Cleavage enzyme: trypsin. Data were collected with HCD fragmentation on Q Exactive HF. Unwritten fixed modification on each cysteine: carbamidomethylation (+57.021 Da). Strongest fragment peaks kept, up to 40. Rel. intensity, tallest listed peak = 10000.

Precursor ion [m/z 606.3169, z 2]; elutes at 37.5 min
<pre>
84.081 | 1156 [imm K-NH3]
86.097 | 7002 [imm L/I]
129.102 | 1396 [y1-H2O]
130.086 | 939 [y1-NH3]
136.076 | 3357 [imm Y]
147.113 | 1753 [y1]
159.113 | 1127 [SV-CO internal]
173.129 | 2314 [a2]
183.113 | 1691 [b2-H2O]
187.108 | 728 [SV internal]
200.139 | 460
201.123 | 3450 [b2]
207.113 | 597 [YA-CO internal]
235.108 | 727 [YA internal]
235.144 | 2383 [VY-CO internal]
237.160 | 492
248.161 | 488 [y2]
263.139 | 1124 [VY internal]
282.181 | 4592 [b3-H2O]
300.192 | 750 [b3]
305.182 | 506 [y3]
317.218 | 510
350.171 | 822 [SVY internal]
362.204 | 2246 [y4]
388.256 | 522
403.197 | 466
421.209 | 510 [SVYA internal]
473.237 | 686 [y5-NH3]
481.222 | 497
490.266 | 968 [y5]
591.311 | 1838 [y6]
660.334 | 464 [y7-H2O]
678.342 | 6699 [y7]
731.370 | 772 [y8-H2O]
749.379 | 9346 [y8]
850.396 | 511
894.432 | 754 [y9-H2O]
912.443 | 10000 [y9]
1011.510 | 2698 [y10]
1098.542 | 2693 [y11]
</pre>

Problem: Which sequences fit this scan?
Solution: ISVYASTQGGTK
Match probability: 0.99
Other candidates: none

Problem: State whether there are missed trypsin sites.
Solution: No site was missed.